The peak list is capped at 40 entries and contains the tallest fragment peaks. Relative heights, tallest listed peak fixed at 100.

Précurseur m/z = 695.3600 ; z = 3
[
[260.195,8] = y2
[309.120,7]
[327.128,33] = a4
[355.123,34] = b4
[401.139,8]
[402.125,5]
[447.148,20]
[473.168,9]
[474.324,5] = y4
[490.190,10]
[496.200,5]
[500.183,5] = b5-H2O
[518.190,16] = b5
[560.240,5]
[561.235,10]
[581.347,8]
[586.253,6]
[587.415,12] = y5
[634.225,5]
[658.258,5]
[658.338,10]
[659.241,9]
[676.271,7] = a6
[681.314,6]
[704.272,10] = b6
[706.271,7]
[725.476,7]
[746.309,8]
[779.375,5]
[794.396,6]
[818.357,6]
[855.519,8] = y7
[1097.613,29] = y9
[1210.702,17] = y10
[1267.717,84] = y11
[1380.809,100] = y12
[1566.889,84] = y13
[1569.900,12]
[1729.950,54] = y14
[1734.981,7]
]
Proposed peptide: AD[-18.0106]GEYWLGLQNMHLLTLK (confidence 0.55); ADGE[-18.0106]YWLGLQNMHLLTLK (confidence 0.30)
Protein: Microfibril-associated glycoprotein 4 (MFAP4, P55083) | Precursor neutral mass: 2083.058 Da

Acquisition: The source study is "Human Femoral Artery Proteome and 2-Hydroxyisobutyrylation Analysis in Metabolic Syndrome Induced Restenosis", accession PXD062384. Sample from Homo sapiens. Enzyme used for proteolysis: trypsin. Recorded on timsTOF Pro. Charge deconvolution was applied to those fragments whose charge was readable.